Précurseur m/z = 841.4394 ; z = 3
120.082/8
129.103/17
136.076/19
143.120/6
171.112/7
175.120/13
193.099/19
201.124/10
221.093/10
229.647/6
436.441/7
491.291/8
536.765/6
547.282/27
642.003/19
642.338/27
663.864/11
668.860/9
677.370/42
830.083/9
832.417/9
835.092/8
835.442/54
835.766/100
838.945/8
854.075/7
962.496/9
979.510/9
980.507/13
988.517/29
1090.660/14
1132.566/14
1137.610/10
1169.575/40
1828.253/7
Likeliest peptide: QILEDIRERAEPPEIADWWR, probability 90%
Modifications: none | Calculated monoisotopic mass: 2521.2714 Da | Matched intensity: 61% | Backbone bonds with an ion: 6 of 19 | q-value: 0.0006 | Protein match: Acetolactate synthase (DEACI_2331, A0A8S0WP40) | Position in protein: 337-356 | Stretches of unproven order: Q1-D5, I6-E11, P13-E14, I15-D17
Peak assignments:
y1+: 175.120
y8++: 536.765
y3+: 547.282
b11-NH3++: 668.860
b11++: 677.370
p-H2O+++: 835.442
p-NH3+++: 835.766
b14++: 838.945
y15++: 962.496
b8-H2O+: 979.510
b8-NH3+: 980.507
b17++: 988.517
y18-NH3++: 1132.566
y9+: 1169.575

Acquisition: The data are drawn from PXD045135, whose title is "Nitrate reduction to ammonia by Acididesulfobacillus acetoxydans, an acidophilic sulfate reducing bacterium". Sample species: Acididesulfobacillus acetoxydans. Cells sonicated, proteins reduced, alkylated, captured by protein aggregation capture, trypsin digested, C8 cleanup; nanoLC EASY-nLC1000 C18 50 min gradient, Orbitrap Exploris 480 DDA, MaxQuant LFQ. Experimental condition: strain: DSM 29876; material: cells; medium: anoxic basal medium with glycerol and yeast extract; time: mid-exponential phase; treatment: nitrate as electron acceptor (20 mM nitrate). Protein digestion was performed with trypsin. Data were collected with HCD fragmentation on Orbitrap Exploris 480.